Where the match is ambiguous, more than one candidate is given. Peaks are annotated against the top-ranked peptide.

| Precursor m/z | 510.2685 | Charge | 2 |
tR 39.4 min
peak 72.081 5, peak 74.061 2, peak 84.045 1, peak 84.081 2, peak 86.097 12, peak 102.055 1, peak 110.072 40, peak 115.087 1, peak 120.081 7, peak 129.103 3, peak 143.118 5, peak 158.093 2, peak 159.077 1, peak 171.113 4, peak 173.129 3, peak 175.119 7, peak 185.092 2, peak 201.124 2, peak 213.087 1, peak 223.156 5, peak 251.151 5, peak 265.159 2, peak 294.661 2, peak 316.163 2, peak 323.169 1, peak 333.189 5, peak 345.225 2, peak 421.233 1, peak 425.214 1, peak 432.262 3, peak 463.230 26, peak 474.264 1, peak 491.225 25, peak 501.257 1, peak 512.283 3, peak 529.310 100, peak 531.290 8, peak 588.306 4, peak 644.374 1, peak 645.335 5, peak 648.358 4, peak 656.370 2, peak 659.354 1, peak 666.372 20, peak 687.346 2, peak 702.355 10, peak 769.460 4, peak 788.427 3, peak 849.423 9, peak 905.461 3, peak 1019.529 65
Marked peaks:
  175.119 y1
  333.189 y3
  432.262 y4
  529.310 y5
  265.159 y5^2
  666.372 y6
  491.225 b4
  687.346 b6
  158.093 y1-17
  316.163 y3-17
  512.283 y5-17
  648.358 y6-18
  84.045 a1
  213.087 a2
  463.230 a4
  659.354 a6
  1019.529 prec
  159.077 internal SA
  223.156 internal LH-28
  251.151 internal LH
  72.081 imm V
  86.097 imm L/I
  102.055 imm E
  110.072 imm H
Interpretation: (-17.03)-QELHPVSAR
Confidence: near certain
Chemical formula: C44H70N14O14 | Calculated mass: 1018.5196 Da | Intensity explained: 79% | Bonds covered: 5 of 8 | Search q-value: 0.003 | Protein: Integrin alpha-7 (ITGA7, Q13683) | Location: 834-842 | Species: Homo sapiens
Probable co-eluting peptide: ETSGIGEARV [z=2] - y3 345.225, y4 474.264, y5 531.290, y6 644.374, y8 788.427

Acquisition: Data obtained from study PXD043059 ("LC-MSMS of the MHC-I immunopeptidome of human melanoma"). Derived from Homo sapiens. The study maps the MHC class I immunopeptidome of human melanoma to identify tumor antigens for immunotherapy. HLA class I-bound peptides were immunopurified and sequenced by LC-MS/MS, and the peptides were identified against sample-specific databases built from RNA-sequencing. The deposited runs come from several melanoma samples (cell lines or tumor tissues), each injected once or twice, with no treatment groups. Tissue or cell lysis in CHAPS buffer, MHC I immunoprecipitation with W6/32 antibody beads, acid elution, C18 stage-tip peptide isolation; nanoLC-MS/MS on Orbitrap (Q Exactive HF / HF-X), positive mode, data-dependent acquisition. The workflow contained no protease digestion step.